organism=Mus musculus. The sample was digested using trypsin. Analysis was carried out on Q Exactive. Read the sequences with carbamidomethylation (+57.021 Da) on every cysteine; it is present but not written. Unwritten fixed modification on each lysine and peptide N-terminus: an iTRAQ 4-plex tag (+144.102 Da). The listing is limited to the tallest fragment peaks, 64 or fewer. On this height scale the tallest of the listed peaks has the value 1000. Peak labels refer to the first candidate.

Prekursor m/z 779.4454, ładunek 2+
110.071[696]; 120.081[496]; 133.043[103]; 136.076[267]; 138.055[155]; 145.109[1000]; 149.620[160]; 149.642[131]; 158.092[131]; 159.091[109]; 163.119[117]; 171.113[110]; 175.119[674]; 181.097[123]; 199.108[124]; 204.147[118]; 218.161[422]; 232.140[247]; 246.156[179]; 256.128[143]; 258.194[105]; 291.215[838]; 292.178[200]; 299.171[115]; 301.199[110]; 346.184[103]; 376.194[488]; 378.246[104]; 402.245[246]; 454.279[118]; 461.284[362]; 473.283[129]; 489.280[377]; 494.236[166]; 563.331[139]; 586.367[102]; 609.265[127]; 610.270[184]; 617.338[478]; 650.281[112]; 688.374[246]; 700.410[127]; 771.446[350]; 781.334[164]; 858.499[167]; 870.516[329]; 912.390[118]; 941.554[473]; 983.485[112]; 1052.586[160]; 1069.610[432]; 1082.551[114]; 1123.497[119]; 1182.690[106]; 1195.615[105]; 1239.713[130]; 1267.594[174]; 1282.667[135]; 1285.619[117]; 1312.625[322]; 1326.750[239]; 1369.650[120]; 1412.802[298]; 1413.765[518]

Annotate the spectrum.
mz,ion
145.109,cleaved tag
158.092,y1-NH3
175.119,y1
204.147,a1
232.140,b1
299.171,internal-GLQ
376.194,b3
402.245,y4
461.284,a4
473.283,y5
489.280,b4
586.367,y6
617.338,b5
688.374,b6
700.410,y7
771.446,y8
870.516,y9
941.554,y10
1052.586,y11-NH3
1069.610,y11
1182.690,y12
1239.713,y13
1326.750,y14

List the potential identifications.
SSGLQAVANIAGGIR
Confidence in the match: 99%

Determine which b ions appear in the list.
b1, b3, b4, b5 and b6.

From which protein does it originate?
3-ketoacyl-CoA thiolase A, peroxisomal (Acaa1a, Q921H8), residues 124 to 138 (not unique: other genes encoding it, 1).

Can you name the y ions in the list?
y1, y4, y5, y6, y7, y8, y9, y10, y11, y12, y13 and y14.

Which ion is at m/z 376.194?
For m/z 376.194, the assignment is b3: the first 3 residues (SSG), charge 1+.